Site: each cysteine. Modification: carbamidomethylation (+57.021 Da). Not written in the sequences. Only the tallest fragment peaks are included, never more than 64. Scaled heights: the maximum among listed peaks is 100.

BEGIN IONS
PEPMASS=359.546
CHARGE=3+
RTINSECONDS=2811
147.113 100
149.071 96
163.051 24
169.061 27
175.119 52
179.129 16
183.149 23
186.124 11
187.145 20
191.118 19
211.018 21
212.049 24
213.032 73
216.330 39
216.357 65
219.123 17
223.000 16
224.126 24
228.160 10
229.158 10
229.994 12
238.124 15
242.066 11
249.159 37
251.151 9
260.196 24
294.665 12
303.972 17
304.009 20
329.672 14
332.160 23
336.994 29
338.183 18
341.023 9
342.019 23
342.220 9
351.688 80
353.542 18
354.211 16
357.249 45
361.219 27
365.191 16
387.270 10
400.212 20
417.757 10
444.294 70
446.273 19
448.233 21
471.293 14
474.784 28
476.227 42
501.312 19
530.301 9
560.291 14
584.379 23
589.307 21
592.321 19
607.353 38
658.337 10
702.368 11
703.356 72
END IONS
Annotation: 147.113 y1, 351.688 b7-18^2, 703.356 b7-17, 357.249 y3, 476.227 b5-17, 474.784 y9^2, 361.219 y6^2, 169.061 b2-17, 260.196 y2, 584.379 y5, 589.307 b6-17, 400.212 b8-18^2, 446.273 y8^2, 338.183 b4-18, 353.542 precursor-18^3, 365.191 int. HLN, 179.129 y3^2, 238.124 b5-18^2, 471.293 y4, 294.665 b6-18^2, 702.368 b7-18, 417.757 y7^2
Candidates:
#1 QGGLHLNPLK 99%
Mods: none
Molecular formula: C48H81N15O13
Calculated monoisotopic mass: 1075.6138 Da
Cleavages seen: 9 of 9
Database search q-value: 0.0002
Neutral mass: 1075.616 Da
Residues the ladder does not order: none

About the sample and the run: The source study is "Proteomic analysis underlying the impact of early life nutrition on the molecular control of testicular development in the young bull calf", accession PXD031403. The sample was sourced from Bos taurus. Recorded for this sample: material: testes parenchyma. Proteins were proteolysed with trypsin. MS instrument: Q Exactive | fragmentation: HCD.